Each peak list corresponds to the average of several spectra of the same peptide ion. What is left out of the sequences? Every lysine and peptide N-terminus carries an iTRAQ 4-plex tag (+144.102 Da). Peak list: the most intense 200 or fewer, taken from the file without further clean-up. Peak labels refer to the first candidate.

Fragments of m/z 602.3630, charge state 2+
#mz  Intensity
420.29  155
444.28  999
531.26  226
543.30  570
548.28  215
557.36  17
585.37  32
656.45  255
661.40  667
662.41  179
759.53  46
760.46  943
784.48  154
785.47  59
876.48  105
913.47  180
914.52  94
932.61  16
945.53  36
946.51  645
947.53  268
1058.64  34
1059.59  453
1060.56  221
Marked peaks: 420.29 is y2 +EK, 548.28 is y3 +Q, 661.40 is y4 +I, 760.46 is y5 +V, 946.51 is y7 +AD, 444.28 is b3 +IAD, 543.30 is b4 +V, 656.45 is b5 +I, 784.48 is b6 +Q, 913.47 is b7 +E, 531.26 is y3-NH3, 662.41 is y4 iso1, 785.47 is b6 iso1, 914.52 is b7 iso1, 947.53 is y7 iso1
Rank 1: IADVIQEK 99%
Modifications: only the fixed ones
Chemical formula: C48[13C]6H94N12[15N]2O16
Monoisotopic mass: 1202.7114 Da
Intensity explained: 85%
Bond coverage: 6 of 7
From protein: Aspartate aminotransferase, chloroplastic (ASP5, P46248)
Organism: Arabidopsis thaliana
Stretches of unproven order: A2-D3

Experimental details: Organism: Arabidopsis thaliana. Peptides were fragmented with CID. Fragments were measured at unit resolution, so match them within 0.5 m/z.